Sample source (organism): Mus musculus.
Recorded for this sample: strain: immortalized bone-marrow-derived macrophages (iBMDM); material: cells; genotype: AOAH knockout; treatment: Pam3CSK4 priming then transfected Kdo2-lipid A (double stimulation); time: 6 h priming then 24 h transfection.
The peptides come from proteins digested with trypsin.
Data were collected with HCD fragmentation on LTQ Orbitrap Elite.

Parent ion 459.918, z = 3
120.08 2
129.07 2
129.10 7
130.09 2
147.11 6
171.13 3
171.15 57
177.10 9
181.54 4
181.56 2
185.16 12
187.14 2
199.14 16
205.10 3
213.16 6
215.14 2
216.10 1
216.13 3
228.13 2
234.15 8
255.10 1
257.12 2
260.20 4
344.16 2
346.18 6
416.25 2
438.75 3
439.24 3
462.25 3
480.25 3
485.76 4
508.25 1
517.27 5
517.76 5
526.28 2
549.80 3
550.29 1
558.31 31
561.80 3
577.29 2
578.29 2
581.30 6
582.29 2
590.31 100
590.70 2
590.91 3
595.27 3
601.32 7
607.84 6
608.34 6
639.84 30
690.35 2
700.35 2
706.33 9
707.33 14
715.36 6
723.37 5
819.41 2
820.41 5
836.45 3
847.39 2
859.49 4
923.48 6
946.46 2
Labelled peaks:
* 147.11 = y1
* 234.15 = y2
* 480.25 = y4
* 595.27 = y5
* 723.37 = y6
* 836.45 = y7
* 923.48 = y8
* 462.25 = y8 2+
* 526.28 = y9 2+
* 561.80 = y10 2+
* 590.31 = y11 2+
* 639.84 = y12 2+
* 199.14 = b2
* 129.10 = y1-H2O
* 130.09 = y1-NH3
* 216.13 = y2-H2O
* 416.25 = y4-CH4SO
* 859.49 = y8-CH4SO
* 517.27 = y9-H2O 2+
* 517.76 = y9-NH3 2+
* 558.31 = y11-CH4SO 2+
* 581.30 = y11-H2O 2+
* 607.84 = y12-CH4SO 2+
* 171.15 = a2
* 129.07 = internal GA
* 216.10 = internal QS
* 228.13 = internal VGA
* 257.12 = internal GAQ
* 608.34 = y12-CH4SO 2+ M+1
Likeliest peptide: VVGAQSLKDM[+15.9949]VSK
Certainty: 0.99
Matched intensity: 71% | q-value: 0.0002 | Protein match: 6-phosphogluconate dehydrogenase, decarboxylating (Pgd, Q9DCD0) | Location: 52-64 | Protein's organism: Mus musculus | Residues whose order the peaks leave open: M10-V11